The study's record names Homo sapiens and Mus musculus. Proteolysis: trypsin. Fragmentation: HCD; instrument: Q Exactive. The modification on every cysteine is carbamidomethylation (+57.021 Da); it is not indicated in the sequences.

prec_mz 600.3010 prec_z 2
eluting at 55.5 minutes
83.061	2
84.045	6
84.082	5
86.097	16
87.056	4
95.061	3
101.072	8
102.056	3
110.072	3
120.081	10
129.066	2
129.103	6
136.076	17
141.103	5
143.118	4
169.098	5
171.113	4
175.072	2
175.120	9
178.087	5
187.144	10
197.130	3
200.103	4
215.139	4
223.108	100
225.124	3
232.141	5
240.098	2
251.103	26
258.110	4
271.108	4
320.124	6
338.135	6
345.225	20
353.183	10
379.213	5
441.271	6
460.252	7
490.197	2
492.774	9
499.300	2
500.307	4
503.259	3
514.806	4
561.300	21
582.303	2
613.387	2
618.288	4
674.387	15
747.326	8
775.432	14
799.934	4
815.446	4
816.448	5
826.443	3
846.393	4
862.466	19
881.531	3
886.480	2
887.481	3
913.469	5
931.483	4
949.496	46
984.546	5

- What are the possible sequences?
  SYSSTLTDLGR
Probability: 99%

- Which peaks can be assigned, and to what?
  175.12 y1 +R
232.14 y2 +G
345.23 y3 +L
460.25 y4 +D
561.30 y5 +T
674.39 y6 +L
775.43 y7 +T
862.47 y8 +S
949.50 y9 +S
251.10 b2 +SY
338.14 b3 +S
379.21 y7-H2O++
931.48 y9-H2O
320.12 b3-H2O
223.11 a2
143.12 int LG-CO
171.11 int LG
175.07 int SS
187.14 int TL-CO
197.13 int TL-H2O
215.14 int TL
86.10 imm. L/I
136.08 imm. Y

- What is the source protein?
  Sorbin and SH3 domain-containing protein 2 (Sorbs2, Q3UTJ2, Mus musculus), residues 921 to 931.

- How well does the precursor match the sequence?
  Since the calculated m/z is 600.2988, the error works out to +3.7 ppm.